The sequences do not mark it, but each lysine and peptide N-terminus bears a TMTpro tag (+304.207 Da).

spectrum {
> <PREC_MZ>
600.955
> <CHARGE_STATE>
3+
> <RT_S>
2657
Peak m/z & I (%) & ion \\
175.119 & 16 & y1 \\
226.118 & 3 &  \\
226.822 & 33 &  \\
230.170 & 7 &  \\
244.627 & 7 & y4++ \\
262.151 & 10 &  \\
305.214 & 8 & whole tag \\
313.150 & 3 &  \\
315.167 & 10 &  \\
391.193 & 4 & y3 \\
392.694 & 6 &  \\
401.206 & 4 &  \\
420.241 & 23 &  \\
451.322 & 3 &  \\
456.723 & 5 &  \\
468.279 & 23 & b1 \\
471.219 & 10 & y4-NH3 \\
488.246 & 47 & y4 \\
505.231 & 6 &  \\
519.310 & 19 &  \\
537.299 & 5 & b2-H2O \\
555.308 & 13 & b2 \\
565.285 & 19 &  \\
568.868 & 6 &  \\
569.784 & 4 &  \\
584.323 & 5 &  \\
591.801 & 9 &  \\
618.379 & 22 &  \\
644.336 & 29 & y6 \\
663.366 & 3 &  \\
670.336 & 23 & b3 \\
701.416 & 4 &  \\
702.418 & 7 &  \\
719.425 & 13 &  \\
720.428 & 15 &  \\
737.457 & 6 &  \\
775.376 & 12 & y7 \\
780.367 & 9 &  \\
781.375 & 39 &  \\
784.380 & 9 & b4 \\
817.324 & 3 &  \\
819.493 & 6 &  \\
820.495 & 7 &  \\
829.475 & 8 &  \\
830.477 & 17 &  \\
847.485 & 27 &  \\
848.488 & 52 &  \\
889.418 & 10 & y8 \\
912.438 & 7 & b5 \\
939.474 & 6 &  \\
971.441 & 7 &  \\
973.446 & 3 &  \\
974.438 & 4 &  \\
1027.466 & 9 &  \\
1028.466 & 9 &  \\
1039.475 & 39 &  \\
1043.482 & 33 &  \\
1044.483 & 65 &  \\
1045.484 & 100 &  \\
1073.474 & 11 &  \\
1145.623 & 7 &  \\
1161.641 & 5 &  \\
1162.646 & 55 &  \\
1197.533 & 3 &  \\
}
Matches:
1. YSDNQNMGVPTDR (prob. 99%)
Mods: only the fixed ones | Elemental formula: C68[13C]7H118N20[15N]2O27S | Calculated mass: 1799.8433 Da | Matched intensity: 23% | Backbone bonds with an ion: 10 of 12 | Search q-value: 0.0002 | Observed mass: 1799.843 Da | Stretches of unproven order: G8-V9, T11-D12

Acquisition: The sample material stems from Bdellovibrio bacteriovorus HD100. The sample: strain: HD100 and K-12 MG1655; material: cell pellet; genotype: wild type; medium: Ca/HEPES buffer. Digestion enzyme: trypsin. Measurements were performed with Orbitrap Fusion Lumos as the instrument.